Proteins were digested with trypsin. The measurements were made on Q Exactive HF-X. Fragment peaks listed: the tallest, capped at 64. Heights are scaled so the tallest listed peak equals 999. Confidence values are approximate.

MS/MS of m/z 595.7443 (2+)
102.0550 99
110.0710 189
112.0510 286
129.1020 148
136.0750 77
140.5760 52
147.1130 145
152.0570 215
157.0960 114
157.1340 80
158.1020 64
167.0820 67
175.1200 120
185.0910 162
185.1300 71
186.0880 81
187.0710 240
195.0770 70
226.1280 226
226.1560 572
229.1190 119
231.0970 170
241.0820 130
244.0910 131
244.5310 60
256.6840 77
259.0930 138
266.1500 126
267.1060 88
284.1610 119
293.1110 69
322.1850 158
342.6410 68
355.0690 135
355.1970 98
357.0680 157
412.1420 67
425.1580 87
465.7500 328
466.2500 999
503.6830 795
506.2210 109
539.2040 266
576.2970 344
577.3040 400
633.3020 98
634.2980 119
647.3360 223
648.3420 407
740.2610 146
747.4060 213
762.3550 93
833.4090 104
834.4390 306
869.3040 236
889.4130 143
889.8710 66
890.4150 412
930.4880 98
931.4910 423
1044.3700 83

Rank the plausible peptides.
#1 LAHEDAEC(mmts)EK (confidence 0.99)

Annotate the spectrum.
immonium E = 102.0550, immonium H = 110.0710, y1-H2O = 129.1020, y1 = 147.1130, a2 = 157.1340, b2 = 185.1300, b3 = 322.1850, y3 = 425.1580, y8^2 = 503.6830, y9^2 = 539.2040, y6 = 740.2610, y7 = 869.3040, b9 = 1044.3700

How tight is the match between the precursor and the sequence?
Against the calculated m/z of 595.7445, the error is -0.3 ppm.